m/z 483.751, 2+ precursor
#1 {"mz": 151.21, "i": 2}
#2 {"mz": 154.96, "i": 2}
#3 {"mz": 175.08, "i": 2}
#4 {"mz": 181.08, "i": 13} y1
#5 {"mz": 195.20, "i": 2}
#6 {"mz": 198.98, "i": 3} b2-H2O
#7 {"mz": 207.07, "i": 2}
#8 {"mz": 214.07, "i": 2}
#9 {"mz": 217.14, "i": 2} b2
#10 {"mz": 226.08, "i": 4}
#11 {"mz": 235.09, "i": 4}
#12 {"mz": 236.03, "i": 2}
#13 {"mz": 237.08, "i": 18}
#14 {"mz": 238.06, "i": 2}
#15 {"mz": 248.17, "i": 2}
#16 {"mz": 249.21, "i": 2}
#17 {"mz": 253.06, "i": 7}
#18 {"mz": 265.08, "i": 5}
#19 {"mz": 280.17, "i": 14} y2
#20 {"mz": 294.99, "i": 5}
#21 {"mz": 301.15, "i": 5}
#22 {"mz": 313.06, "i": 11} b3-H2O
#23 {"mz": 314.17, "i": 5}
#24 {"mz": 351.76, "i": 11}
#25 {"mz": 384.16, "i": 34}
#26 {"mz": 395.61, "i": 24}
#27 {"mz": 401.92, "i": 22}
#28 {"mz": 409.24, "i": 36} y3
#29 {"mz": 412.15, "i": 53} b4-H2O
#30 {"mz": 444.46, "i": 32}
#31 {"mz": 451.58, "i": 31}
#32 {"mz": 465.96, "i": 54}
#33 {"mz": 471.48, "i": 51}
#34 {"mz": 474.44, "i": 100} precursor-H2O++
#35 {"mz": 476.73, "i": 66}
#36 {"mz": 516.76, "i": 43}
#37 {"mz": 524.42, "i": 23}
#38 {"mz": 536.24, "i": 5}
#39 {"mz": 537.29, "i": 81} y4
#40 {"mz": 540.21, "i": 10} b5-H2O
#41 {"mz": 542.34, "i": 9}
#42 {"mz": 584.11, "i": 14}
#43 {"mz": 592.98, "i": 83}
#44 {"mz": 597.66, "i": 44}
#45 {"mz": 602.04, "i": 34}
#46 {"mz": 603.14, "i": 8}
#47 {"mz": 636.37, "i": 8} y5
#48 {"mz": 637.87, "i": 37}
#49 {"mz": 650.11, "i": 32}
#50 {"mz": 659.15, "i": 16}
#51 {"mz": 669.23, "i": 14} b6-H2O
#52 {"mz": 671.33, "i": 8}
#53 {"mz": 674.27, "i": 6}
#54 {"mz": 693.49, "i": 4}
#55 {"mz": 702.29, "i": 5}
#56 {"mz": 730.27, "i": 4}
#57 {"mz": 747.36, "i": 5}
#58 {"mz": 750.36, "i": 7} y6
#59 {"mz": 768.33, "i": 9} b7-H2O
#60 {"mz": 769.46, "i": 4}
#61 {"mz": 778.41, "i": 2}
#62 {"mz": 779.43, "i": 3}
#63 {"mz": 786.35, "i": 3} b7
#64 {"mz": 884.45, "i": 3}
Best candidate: ESNVQEVR[Label:13C(6)] [high, 99%]
PTMs: a heavy SILAC label on R8
Elemental formula: C32[13C]6H65N13O16
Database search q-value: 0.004
Order not fixed by the main ion series: E1-S2

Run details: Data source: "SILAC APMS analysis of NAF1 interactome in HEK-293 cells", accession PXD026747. Derived from Homo sapiens. The sample: strain: Flp-In T-REx 293; material: cells; time: 3 h induction. Proteins were proteolysed with trypsin. The peptides were measured on LTQ Orbitrap Elite. Fragments were measured at unit resolution, so match them within 0.5 m/z.